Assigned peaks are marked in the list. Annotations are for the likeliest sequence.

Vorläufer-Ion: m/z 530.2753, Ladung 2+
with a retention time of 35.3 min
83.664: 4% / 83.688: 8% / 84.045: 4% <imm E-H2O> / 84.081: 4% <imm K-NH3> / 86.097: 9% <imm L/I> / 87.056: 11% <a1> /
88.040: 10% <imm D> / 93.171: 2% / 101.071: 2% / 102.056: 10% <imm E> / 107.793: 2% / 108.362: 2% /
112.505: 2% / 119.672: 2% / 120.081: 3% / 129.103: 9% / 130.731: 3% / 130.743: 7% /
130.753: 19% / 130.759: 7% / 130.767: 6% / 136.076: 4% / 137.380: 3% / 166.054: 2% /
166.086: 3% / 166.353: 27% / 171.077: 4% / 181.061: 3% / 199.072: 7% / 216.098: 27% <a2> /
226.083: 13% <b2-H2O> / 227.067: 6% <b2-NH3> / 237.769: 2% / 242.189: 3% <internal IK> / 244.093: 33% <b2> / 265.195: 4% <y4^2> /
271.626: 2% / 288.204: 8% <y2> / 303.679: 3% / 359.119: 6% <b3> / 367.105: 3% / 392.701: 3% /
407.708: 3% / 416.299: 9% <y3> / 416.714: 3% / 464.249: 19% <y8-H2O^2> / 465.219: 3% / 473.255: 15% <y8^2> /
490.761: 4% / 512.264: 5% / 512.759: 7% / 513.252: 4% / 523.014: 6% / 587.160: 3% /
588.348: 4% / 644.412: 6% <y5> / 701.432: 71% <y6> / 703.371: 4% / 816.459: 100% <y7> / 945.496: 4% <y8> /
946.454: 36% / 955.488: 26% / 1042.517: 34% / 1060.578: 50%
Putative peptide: NEDGDIKRI 99%
PTMs: none; Mass error: +0.4 ppm; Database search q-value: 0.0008; Organism: Homo sapiens; Observed mass: 1058.536 Da

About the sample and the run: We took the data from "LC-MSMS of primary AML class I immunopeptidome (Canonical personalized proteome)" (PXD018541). Species of origin: Homo sapiens. Digestion enzyme: none used. The instrument was Q Exactive HF.